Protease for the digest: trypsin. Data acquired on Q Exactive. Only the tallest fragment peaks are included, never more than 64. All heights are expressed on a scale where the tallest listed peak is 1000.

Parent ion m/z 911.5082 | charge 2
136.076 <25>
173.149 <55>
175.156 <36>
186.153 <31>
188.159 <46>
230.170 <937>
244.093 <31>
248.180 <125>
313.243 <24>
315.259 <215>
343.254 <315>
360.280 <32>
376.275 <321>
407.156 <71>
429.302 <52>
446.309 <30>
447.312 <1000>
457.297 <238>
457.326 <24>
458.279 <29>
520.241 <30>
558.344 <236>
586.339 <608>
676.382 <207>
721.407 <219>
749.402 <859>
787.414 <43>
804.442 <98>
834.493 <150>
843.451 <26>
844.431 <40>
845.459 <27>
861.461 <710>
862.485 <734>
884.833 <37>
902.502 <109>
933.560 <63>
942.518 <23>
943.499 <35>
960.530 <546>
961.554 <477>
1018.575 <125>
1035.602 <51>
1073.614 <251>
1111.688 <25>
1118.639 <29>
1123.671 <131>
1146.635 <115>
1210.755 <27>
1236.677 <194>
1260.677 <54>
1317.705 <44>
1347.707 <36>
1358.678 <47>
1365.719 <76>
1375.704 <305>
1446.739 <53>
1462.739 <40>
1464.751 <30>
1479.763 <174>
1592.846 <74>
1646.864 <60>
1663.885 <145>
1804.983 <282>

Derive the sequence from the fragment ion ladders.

The neutral mass is 1821.002 Da for the 2+ precursor at m/z 911.5082.

The y-ion series, read from the C-terminus, with a start of 19.018 (water plus a proton):
y1 376.275: +357.257 = K(+229.16)
y2 447.312: +71.037 = A
y4 676.382: +229.070 = a gap that could be D + N
y5 804.442: +128.060 = Q
y6 861.461: +57.019 = G
y7 960.530: +99.069 = V
y8 1073.614: +113.084 = L/I
y9 1236.677: +163.063 = Y
y10 1365.719: +129.042 = E
y11 1479.763: +114.044 = N
Last y ion to whole peptide (MH+): 342.25 = L/I with the terminal +229.16

b series read N-terminus first; origin at a proton (1.007):
b1 343.254: +342.247 = L/I with the terminal +229.16
b2 457.297: +114.043 = N
b3 586.339: +129.042 = E
b4 749.402: +163.063 = Y
b5 862.485: +113.083 = L/I
b6 961.554: +99.069 = V
b7 1018.575: +57.021 = G
b8 1146.635: +128.060 = Q
b9 1260.677: +114.042 = N
b10 1375.704: +115.027 = D
b11 1446.739: +71.035 = A
Gap between the last b ion and the whole peptide (MH+, less water): 357.26 = K(+229.16)

Match = [TMT6plex]-LNEYIVGQNDAK[TMT6plex], mass (calc.) = 1821.004 Da. The masses do not tell L from I, so that choice is not read from the ladders.

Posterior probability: 99%
Fragment ions:
immonium Y: 136.076
whole tag: 230.170
internal NE: 244.093
a(1)+: 315.259
b(1)+: 343.254
y(1)+: 376.275
internal NEY: 407.156
a(2)+: 429.302
y(2)+: 447.312
b(2)+: 457.297
internal NEYI: 520.241
a(3)+: 558.344
b(3)+: 586.339
y(4)+: 676.382
a(4)+: 721.407
b(4)+: 749.402
y(5)-NH3+: 787.414
y(5)+: 804.442
a(5)+: 834.493
y(6)-H2O+: 843.451
y(6)-NH3+: 844.431
b(5)-NH3+: 845.459
y(6)+: 861.461
b(5)+: 862.485
parent-H2O++: 902.502
a(6)+: 933.560
y(7)-H2O+: 942.518
y(7)-NH3+: 943.499
y(7)+: 960.530
b(6)+: 961.554
b(7)+: 1018.575
y(8)+: 1073.614
a(8)+: 1118.639
b(8)+: 1146.635
y(9)+: 1236.677
b(9)+: 1260.677
y(10)-H2O+: 1347.707
b(10)-NH3+: 1358.678
y(10)+: 1365.719
b(10)+: 1375.704
b(11)+: 1446.739
y(11)-NH3+: 1462.739
y(11)+: 1479.763